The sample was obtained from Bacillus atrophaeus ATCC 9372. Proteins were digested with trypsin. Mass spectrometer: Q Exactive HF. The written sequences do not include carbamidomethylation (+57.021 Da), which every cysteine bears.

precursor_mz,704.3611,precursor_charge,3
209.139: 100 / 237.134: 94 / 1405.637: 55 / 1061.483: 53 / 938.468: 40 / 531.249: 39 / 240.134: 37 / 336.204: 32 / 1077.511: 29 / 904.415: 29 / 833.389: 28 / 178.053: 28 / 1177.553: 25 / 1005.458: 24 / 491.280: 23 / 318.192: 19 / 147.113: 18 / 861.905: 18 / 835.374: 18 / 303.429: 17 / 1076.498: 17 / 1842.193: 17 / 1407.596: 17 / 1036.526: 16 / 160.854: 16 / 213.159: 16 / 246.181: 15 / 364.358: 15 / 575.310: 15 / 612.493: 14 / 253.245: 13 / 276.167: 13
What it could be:
1. HVVIEKPMTATAEEGEELK (firm)
PTMs: none
Chemical formula: C91H151N23O32S
Calculated monoisotopic mass: 2110.0616 Da
Precursor error: -0.1 ppm
Matched intensity: 54%
Bonds covered: 11 of 18
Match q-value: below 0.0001
Protein: Oxidoreductase (BATR1942_14725, A0ABM5M1E2)
Location: 89-107
Organism: Bacillus atrophaeus
Peak labels: 147.113 y1, 209.139 a2, 213.159 int. VI, 237.134 b2, 318.192 b3-H2O, 336.204 b3, 575.310 y5, 833.389 y7, 861.905 b16++, 904.415 y8, 1005.458 y9, 1076.498 y10, 1177.553 y11, 1405.637 y13